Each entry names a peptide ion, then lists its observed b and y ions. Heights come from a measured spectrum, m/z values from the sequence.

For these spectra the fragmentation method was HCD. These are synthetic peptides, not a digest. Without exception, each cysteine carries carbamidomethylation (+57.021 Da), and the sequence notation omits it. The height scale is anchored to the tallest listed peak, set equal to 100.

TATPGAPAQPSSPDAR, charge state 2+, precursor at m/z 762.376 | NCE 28
- 173.0921	11 <b2>
- 175.1190	7 <y1>
- 246.1561	13 <y2>
- 274.1397	8 <b3>
- 458.2358	4 <y4>
- 499.2511	10 <b6>
- 513.2542	20 <y10(2+)>
- 548.7727	4 <y11(2+)>
- 625.8098	100 <y13(2+)>
- 676.3337	28 <y14(2+)>
- 729.3526	44 <y7>
- 857.4112	7 <y8>
- 928.4483	8 <y9>
- 1025.5011	67 <y10>
- 1096.5382	5 <y11>
- 1153.5596	9 <y12>
- 1250.6124	24 <y13>

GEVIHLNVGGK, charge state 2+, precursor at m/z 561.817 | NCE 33
- 147.1128	44 <y1>
- 187.0713	67 <b2>
- 204.1343	30 <y2>
- 261.1557	36 <y3>
- 286.1397	73 <b3>
- 294.1792	6 <y6(2+)>
- 325.1870	5 <b6(2+)>
- 360.2242	14 <y4>
- 362.7086	59 <y7(2+)>
- 382.2085	4 <b7(2+)>
- 399.2238	6 <b4>
- 419.2507	35 <y8(2+)>
- 468.7849	22 <y9(2+)>
- 474.2671	32 <y5>
- 533.3062	5 <y10(2+)>
- 536.2827	19 <b5>
- 587.3511	59 <y6>
- 649.3668	13 <b6>
- 724.4100	100 <y7>
- 763.4097	10 <b7>
- 837.4941	41 <y8>
- 862.4781	6 <b8>
- 919.4996	5 <b9>
- 936.5625	12 <y9>

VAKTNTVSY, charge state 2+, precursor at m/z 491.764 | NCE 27
- 171.1128	12 <b2>
- 182.0812	56 <y1>
- 269.1132	100 <y2>
- 308.1767	4 <b6(2+)>
- 357.7109	3 <b7(2+)>
- 401.2269	9 <b8(2+)>
- 514.2984	3 <b5>
- 615.3461	27 <b6>
- 714.4145	37 <b7>
- 801.4465	15 <b8>
- 812.4149	18 <y7>
- 883.4520	15 <y8>

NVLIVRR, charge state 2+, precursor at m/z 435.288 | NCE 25
- 175.1190	100 <y1>
- 214.1186	91 <b2>
- 272.1899	5 <y4(2+)>
- 327.2027	56 <b3>
- 328.7319	73 <y5(2+)>
- 378.2661	28 <y6(2+)>
- 430.2885	35 <y3>
- 440.2867	10 <b4>
- 543.3726	56 <y4>
- 656.4566	96 <y5>
- 695.4563	81 <b6>

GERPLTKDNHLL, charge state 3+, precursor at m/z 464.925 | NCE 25
- 132.1019	2 <y1>
- 187.0713	1 <b2>
- 245.1860	6 <y2>
- 327.6821	2 <b6(2+)>
- 343.1725	2 <b3>
- 370.2085	2 <y6(2+)>
- 382.2449	1 <y3>
- 420.7323	2 <y7(2+)>
- 440.2252	1 <b4>
- 449.2431	3 <b8(2+)>
- 496.2878	2 <y4>
- 506.2645	2 <b9(2+)>
- 525.8007	1 <y9(2+)>
- 553.3093	5 <b5>
- 574.7940	100 <b10(2+)>
- 603.8513	1 <y10(2+)>
- 611.3148	6 <y5>
- 631.3360	10 <b11(2+)>
- 654.3569	6 <b6>
- 739.4097	3 <y6>
- 840.4574	1 <y7>

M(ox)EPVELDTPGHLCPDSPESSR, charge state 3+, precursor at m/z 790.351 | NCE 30
- 175.1190	7 <y1>
- 262.1510	4 <y2>
- 277.0853	90 <b2>
- 349.1830	14 <y3>
- 374.1380	12 <b3>
- 437.6987	7 <y8(2+)>
- 473.2065	12 <b4>
- 478.2256	1 <y4>
- 517.7140	6 <y9(2+)>
- 574.2560	3 <y10(2+)>
- 575.2784	22 <y5>
- 602.2490	11 <b5>
- 611.7740	2 <b11(2+)>
- 642.7855	16 <y11(2+)>
- 662.3104	71 <y6>
- 671.2962	7 <y12(2+)>
- 715.3331	4 <b6>
- 719.8226	88 <y13(2+)>
- 748.3314	5 <b13(2+)>
- 770.3464	66 <y14(2+)>
- 777.3373	11 <y7>
- 827.8599	35 <y15(2+)>
- 830.3600	1 <b7>
- 874.3901	84 <y8>
- 884.4020	52 <y16(2+)>
- 931.4077	3 <b8>
- 948.9233	74 <y17(2+)>
- 998.4575	21 <y18(2+)>
- 1034.4208	55 <y9>
- 1046.9839	100 <y19(2+)>
- 1111.5051	2 <y20(2+)>
- 1147.5048	28 <y10>
- 1284.5637	5 <y11>
- 1341.5852	7 <y12>
- 1438.6379	28 <y13>
- 1539.6857	5 <y14>
- 1654.7125	2 <y15>

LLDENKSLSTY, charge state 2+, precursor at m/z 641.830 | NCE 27
- 182.0812	31 <y1>
- 227.1754	38 <b2>
- 283.1288	37 <y2>
- 342.2024	14 <b3>
- 370.1609	8 <y3>
- 400.7111	1 <b7(2+)>
- 457.2531	1 <b8(2+)>
- 471.2449	4 <b4>
- 483.2449	1 <y4>
- 500.7691	2 <b9(2+)>
- 551.2930	3 <b10(2+)>
- 570.2770	2 <y5>
- 585.2878	9 <b5>
- 698.3719	6 <y6>
- 713.3828	4 <b6>
- 800.4149	8 <b7>
- 812.4149	14 <y7>
- 913.4989	20 <b8>
- 941.4575	14 <y8>
- 1000.5309	23 <b9>
- 1056.4844	100 <y9>
- 1101.5786	12 <b10>
- 1169.5685	11 <y10>

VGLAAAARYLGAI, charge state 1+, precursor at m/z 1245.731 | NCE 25
- 692.4090	32 <y6>
- 710.4308	100 <b8>
- 873.4941	47 <b9>
- 986.5782	30 <b10>
- 1114.6367	98 <b12>

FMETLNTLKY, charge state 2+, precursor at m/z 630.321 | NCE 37
- 182.0812	15 <y1>
- 279.1162	54 <b2>
- 310.1761	100 <y2>
- 408.1588	12 <b3>
- 423.2602	18 <y3>
- 509.2065	7 <b4>
- 524.3079	10 <y4>
- 638.3508	27 <y5>
- 751.4349	18 <y6>
- 852.4825	34 <y7>
- 981.5251	49 <y8>
- 1112.5657	14 <y9>

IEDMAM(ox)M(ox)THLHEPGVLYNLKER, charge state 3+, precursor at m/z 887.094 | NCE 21
- 175.1190	34 <y1>
- 243.1339	24 <b2>
- 358.1609	18 <b3>
- 594.8404	49 <y10(2+)>
- 736.3044	100 <b12(2+)>
- 784.4332	23 <y13(2+)>
- 862.8757	24 <b15(2+)>
- 1050.5219	28 <y17(2+)>
- 1086.0404	20 <y18(2+)>
- 1151.5607	20 <y19(2+)>
- 1188.6736	55 <y10>
- 1209.0741	47 <y20(2+)>
- 1342.5588	21 <b11>

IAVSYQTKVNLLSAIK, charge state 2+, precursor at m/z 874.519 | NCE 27
- 147.1128	45 <y1>
- 185.1284	75 <b2>
- 260.1969	39 <y2>
- 284.1969	36 <b3>
- 331.2340	26 <y3>
- 371.2289	22 <b4>
- 418.2660	52 <y4>
- 531.3501	21 <y5>
- 534.2922	13 <b5>
- 543.8477	2 <y10(2+)>
- 552.8060	12 <b10(2+)>
- 607.8770	11 <y11(2+)>
- 609.3481	17 <b11(2+)>
- 644.4341	11 <y6>
- 662.3508	20 <b6>
- 665.8901	12 <b12(2+)>
- 689.4086	33 <y12(2+)>
- 709.4061	10 <b13(2+)>
- 732.9247	92 <y13(2+)>
- 744.9247	9 <b14(2+)>
- 758.4771	39 <y7>
- 763.3985	12 <b7>
- 782.4589	100 <y14(2+)>
- 801.4667	5 <b15(2+)>
- 817.9774	41 <y15(2+)>
- 857.5455	55 <y8>
- 891.4935	11 <b8>
- 985.6404	38 <y9>
- 990.5618	19 <b9>
- 1086.6881	65 <y10>
- 1104.6047	13 <b10>
- 1214.7467	52 <y11>
- 1217.6888	14 <b11>
- 1330.7729	12 <b12>
- 1377.8101	24 <y12>
- 1417.8049	4 <b13>
- 1464.8420	36 <y13>
- 1488.8420	10 <b14>
- 1563.9105	6 <y14>
- 1601.9261	7 <b15>

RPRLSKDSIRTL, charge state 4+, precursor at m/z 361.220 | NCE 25
- 132.1019	13 <y1>
- 205.6348	6 <b3(2+)>
- 233.1496	5 <y2>
- 246.8293	6 <b6(3+)>
- 251.6710	3 <y4(2+)>
- 254.1611	3 <b2>
- 285.1716	100 <b7(3+)>
- 295.1870	5 <y5(2+)>
- 305.6928	13 <b5(2+)>
- 314.1823	11 <b8(3+)>
- 369.7403	40 <b6(2+)>
- 389.2507	87 <y3>
- 403.9107	17 <b10(3+)>
- 427.2538	31 <b7(2+)>
- 437.5932	13 <b11(3+)>
- 460.2640	5 <y8(2+)>
- 470.7698	11 <b8(2+)>
- 502.3347	45 <y4>
- 589.3668	57 <y5>
- 643.3830	10 <y11(2+)>
- 704.3937	11 <y6>

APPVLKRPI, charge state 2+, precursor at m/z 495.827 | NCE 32
- 132.1019	1 <y1>
- 169.0972	22 <b2>
- 229.1547	2 <y2>
- 266.1499	3 <b3>
- 363.2552	1 <y6(2+)>
- 365.2183	2 <b4>
- 381.7529	1 <b7(2+)>
- 385.2558	2 <y3>
- 411.7816	23 <y7(2+)>
- 460.3080	60 <y8(2+)>
- 478.3024	2 <b5>
- 513.3508	6 <y4>
- 626.4348	13 <y5>
- 725.5032	10 <y6>
- 762.4985	1 <b7>
- 822.5560	100 <y7>
- 919.6088	1 <y8>

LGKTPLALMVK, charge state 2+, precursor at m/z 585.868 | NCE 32
- 147.1128	15 <y1>
- 171.1128	3 <b2>
- 246.1812	11 <y2>
- 249.1577	1 <b5(2+)>
- 299.2078	22 <b3>
- 341.2183	1 <b7(2+)>
- 377.2217	12 <y3>
- 386.2435	5 <y7(2+)>
- 397.7604	3 <b8(2+)>
- 400.2554	52 <b4>
- 436.7673	2 <y8(2+)>
- 463.2806	1 <b9(2+)>
- 490.3058	7 <y4>
- 500.8148	8 <y9(2+)>
- 512.8148	1 <b10(2+)>
- 529.3256	9 <y10(2+)>
- 561.3429	8 <y5>
- 674.4269	4 <y6>
- 681.4294	4 <b7>
- 771.4797	100 <y7>
- 794.5134	7 <b8>
- 872.5274	39 <y8>
- 925.5540	5 <b9>
- 1000.6224	2 <y9>
- 1024.6223	2 <b10>
- 1057.6438	5 <y10>